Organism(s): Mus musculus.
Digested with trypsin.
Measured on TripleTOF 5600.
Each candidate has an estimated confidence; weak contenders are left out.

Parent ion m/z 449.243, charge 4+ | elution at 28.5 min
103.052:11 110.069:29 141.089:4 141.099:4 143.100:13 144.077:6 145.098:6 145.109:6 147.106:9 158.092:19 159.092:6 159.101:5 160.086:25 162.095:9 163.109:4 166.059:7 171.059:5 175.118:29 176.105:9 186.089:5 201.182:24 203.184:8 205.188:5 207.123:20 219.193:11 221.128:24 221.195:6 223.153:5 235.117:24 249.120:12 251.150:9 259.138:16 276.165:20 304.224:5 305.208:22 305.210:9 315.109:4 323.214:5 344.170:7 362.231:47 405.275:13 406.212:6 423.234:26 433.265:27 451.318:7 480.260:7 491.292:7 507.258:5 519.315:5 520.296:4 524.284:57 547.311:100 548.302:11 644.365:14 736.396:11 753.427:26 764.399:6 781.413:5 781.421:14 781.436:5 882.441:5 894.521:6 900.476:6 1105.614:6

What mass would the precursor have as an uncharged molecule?
Subtract 1.00728 from the m/z and multiply the result by 4: 1792.943 Da.

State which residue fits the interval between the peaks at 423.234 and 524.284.
With a residue mass of 101.048, threonine (T) matches the gap of 101.050.

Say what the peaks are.
547.311: b3 | 524.284: y4 | 362.231: b1 | 175.118: y1 | 110.069: H immonium | 433.265: b2 | 423.234: y3 | 753.427: a5 | 235.117: int. PH | 221.128: int. TF-CO | 276.165: y2 | 207.123: int. PH-CO | 158.092: y1-NH3 | 259.138: y2-NH3 | 644.365: b4 | 781.421: b5 | 405.275: a2 | 249.120: int. TF | 251.150: int. HL | 305.210: cleaved tag | 1105.614: b8-H2O | 764.399: b5-NH3 | 406.212: y3-NH3 | 507.258: y4-NH3 | 519.315: a3 | 223.153: int. HL-CO | 882.441: y7-H2O

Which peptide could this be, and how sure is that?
{"[+304.2054]-GANPHLQTFTFTR": "confident"}

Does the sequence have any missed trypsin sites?
No missed cleavages.